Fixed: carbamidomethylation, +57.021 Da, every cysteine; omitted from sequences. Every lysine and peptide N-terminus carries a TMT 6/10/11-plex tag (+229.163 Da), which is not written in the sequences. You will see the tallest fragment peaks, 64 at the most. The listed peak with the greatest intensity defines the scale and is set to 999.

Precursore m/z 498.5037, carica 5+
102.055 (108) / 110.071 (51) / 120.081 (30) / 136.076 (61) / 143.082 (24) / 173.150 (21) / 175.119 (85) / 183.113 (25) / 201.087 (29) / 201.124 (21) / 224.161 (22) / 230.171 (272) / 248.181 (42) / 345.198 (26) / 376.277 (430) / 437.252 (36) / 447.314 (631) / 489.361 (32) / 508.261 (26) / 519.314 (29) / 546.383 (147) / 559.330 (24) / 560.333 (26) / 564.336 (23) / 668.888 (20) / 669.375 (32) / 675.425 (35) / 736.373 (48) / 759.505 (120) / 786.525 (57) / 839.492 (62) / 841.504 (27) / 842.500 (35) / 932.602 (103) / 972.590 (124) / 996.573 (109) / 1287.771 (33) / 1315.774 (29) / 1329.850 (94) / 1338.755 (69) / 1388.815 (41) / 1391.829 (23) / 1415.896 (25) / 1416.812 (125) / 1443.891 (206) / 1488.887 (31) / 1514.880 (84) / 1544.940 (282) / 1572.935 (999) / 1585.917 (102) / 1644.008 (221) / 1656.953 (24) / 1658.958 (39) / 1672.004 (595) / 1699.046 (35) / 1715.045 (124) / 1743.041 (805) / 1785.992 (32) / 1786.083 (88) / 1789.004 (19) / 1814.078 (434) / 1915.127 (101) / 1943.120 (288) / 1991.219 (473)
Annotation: 102.06 (imm(E)), 143.08 (int. AA), 201.09 (int. AE), 224.16 (y2++), 230.17 (whole tag), 376.28 (y1+), 447.31 (y2+), 546.38 (y3+), 675.43 (y4+), 786.53 (b3+), 972.59 (b5+), 1329.85 (b6+), 1415.90 (a7+), 1443.89 (b7+), 1544.94 (a8+), 1572.94 (b8+), 1644.01 (a9+), 1672.00 (b9+), 1715.05 (a10+), 1743.04 (b10+), 1786.08 (a11+), 1814.08 (b11+), 1915.13 (a12+), 1943.12 (b12+)
Sequences that fit:
#1 AQKADKNEVAAEVAK (confident, 99%)
Modifications: only the fixed ones
Chemical formula: C98[13C]16H194N24[15N]4O32
Theoretical neutral mass: 2487.4832 Da
Backbone bonds with an ion: 11 of 14
Protein match: Methionine--tRNA ligase, cytoplasmic (MARS1, P56192)
Residues: 861-875
Taxon: Homo sapiens

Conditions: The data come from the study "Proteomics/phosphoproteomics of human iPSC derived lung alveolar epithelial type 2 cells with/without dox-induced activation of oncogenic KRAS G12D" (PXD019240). The biological material was derived from Homo sapiens. Recorded for this sample: strain: iPSC line with NKX2-1 GFP and SFTPC tdTomato reporters; material: iPSC-derived alveolar epithelial type 2 cells; genotype: doxycycline-inducible KRAS G12D in AAVS1; extract: whole proteome; tmt mix: doxycycline vs vehicle. The protein sample was treated with trypsin for digestion. Acquisition instrument: Q Exactive HF-X. Fragment peaks have been charge-reduced to 1+ wherever their charge could be determined.